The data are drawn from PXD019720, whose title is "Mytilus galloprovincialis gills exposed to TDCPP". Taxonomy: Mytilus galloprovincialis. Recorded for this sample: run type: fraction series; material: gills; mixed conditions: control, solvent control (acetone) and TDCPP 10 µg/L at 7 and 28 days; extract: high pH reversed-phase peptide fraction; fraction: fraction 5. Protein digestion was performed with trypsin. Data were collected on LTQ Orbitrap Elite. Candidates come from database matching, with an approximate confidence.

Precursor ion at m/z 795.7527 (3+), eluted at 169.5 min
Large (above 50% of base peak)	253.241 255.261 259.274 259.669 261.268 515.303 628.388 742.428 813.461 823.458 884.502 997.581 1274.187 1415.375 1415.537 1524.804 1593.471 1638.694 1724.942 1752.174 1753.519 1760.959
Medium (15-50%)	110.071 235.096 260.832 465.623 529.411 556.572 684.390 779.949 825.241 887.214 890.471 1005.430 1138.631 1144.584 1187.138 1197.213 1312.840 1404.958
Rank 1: (tmt)-GLDINAALEDGYTPMHLAVR
Assignment confidence: strong, 90%
Modifications: a TMT 6/10/11-plex tag on the N-terminus | Precursor error: +0.1 ppm | Explained intensity: 27% | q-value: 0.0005
Annotated peaks: 884.502 (b7); 515.303 (b3); 823.458 (y7); 813.461 (b6); 742.428 (b5); 628.388 (b4); 997.581 (b8); 1144.584 (y10); 110.071 (immonium H)